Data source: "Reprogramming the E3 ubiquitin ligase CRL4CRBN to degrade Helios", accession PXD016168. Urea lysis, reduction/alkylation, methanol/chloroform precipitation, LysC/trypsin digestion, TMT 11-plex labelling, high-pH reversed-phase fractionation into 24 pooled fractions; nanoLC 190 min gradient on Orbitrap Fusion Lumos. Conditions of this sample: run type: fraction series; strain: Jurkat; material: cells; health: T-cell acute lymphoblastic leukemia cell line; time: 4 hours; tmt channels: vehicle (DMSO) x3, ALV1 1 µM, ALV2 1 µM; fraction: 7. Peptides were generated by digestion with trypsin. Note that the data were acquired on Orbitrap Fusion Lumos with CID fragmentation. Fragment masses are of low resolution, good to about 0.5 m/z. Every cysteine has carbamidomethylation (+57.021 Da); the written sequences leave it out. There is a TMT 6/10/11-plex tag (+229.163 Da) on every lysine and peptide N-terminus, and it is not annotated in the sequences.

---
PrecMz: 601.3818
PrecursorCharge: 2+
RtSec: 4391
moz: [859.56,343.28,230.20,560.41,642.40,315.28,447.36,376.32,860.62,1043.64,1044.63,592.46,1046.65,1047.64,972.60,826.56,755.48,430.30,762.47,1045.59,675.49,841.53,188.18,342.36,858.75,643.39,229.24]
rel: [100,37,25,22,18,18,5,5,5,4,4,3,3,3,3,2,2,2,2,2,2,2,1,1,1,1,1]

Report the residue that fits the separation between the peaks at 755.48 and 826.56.
The difference is 71.08, which corresponds to alanine (A), residue mass 71.04.

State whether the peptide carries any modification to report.
None.

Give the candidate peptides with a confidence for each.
{"IPSDIAK": "99%"}

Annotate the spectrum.
859.56 y6, 343.28 b1, 560.41 y3, 642.40 b4, 315.28 a1, 447.36 y2, 376.32 y1, 860.62 y6 M+1, 592.46 p-H2O²⁺, 826.56 b6, 755.48 b5, 841.53 y6-H2O, 643.39 b4 M+1

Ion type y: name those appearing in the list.
y1, y2, y3 and y6.

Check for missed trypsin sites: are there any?
No missed cleavages.